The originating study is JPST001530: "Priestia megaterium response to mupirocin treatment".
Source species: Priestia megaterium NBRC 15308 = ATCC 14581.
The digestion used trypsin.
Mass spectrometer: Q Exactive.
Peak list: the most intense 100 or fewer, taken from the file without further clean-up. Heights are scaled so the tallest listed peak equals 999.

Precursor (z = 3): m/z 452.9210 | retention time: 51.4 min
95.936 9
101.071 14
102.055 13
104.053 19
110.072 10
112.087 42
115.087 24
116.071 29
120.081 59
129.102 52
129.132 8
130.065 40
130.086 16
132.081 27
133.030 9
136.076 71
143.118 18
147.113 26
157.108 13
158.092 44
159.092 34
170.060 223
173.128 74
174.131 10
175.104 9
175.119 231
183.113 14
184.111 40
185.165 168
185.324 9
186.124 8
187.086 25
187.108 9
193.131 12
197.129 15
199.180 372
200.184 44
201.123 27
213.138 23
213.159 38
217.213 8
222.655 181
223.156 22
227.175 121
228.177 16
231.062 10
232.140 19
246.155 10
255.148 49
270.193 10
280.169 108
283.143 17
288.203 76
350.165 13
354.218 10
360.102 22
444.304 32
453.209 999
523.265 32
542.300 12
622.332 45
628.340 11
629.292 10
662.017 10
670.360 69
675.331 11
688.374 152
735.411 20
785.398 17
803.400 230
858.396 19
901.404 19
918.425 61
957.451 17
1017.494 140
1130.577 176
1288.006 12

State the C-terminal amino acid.
R (arginine).

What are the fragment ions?
imm(E) (102.06), imm(R-NH3) (112.09), y1-H2O (157.11), y1-NH3 (158.09), y1 (175.12), internal LV-CO (185.17), a2 (199.18), a2 iso1 (200.18), internal LV (213.16), y3²⁺ (222.66), y3²⁺ iso1 (223.16), b2 (227.18), b2 iso1 (228.18), internal DD (231.06), y2-H2O (270.19), y4²⁺ (280.17), y2 (288.20), internal DDE (360.10), y3 (444.30), y4-NH3 (542.30), y10²⁺ (622.33), y5-H2O (670.36), y5 (688.37), y6 (803.40), y7-NH3 (901.40), y7 (918.43), y8 (1017.49), y9 (1130.58)

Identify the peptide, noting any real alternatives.
LLLVDDEDRIR
How sure: 99%
Competing matches: none in contention

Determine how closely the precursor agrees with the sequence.
Computed m/z 452.9209, giving +0.2 ppm error.

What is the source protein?
Uncharacterized protein (BG04_1286, A0A0B6AH66), residues 7 to 17.

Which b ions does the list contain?
b2.

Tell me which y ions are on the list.
y1, y2, y3, y4, y5, y6, y7, y8, y9 and y10.